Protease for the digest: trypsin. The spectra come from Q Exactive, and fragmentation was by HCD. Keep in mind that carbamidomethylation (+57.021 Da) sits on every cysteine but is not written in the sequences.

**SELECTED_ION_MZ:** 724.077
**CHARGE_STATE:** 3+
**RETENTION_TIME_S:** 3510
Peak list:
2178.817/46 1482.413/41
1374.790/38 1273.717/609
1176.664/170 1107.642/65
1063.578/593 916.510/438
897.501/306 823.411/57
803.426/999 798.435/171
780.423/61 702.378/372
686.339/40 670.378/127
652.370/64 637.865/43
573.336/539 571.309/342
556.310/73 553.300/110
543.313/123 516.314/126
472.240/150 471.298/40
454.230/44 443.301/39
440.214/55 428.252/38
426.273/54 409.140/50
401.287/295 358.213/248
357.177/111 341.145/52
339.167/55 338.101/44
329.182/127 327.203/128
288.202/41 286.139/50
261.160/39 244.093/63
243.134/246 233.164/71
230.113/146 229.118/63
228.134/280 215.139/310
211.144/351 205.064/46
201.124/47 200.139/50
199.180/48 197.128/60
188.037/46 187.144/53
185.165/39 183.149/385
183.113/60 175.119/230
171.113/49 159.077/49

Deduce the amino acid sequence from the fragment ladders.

Neutral mass 2169.209 Da (precursor m/z 724.077, 3+).

The y-ion series, read from the C-terminus, with a start of 19.018 (water plus a proton):
y1 175.119: +156.101 = R
y2 288.202: +113.083 = L/I
y3 401.287: +113.085 = L/I
y4 516.314: +115.027 = D
y5 573.336: +57.022 = G
y6 702.378: +129.042 = E
y7 803.426: +101.048 = T
y8 916.510: +113.084 = L/I
y9 1063.578: +147.068 = F
y10 1176.664: +113.086 = L/I
y11 1273.717: +97.053 = P
End of the y ladder to MH+: 896.50 = an open gap

b series, read from the N-terminus, starting from a proton (1.007):
b2 243.134: +242.127 = a gap that could be E + L/I, or K + N
b 472.240: +229.106 = a gap that could be Q + T
b 571.309: +99.069 = V
b 670.378: +99.069 = V
b 798.435: +128.057 = Q
b 897.501: +99.066 = V
b 1107.642: +210.141 = a gap that could be L/I + P

Result: [242.127][229.106]VVQVPLFLTEGDLLR, incomplete where a mass is shown. L stands for leucine or isoleucine, which have the same mass.

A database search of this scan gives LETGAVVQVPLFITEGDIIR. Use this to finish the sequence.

242.127: LE, 242.127 by calculation
229.106: TGA, 229.106 by calculation
The peptide's calculated mass is 2169.205 Da.

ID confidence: 0.99
Annotation:
mz,ion
159.08,int(TG)
171.11,int(AV)
175.12,y1
183.15,int(PL-CO)
197.13,int(VP)
200.14,int(VQ-CO)
201.12,int(DI-CO)
211.14,int(PL)
215.14,a2
228.13,int(VQ)
229.12,int(DI)
230.11,int(TGA)
233.16,int(LF-CO)
243.13,b2
261.16,int(LF)
286.14,int(GDI)
288.20,y2
327.20,int(VVQ)
329.18,int(TGAV)
358.21,int(PLF)
401.29,y3
426.27,int(VVQV)
454.23,b5-H2O
471.30,int(PLFI)
472.24,b5
516.31,y4
543.31,a6
553.30,b6-H2O
556.31,y5-NH3
571.31,b6
573.34,y5
652.37,b7-H2O
670.38,b7
702.38,y6
780.42,b8-H2O
798.44,b8
803.43,y7
897.50,b9
916.51,y8
1063.58,y9
1107.64,b11
1176.66,y10
1273.72,y11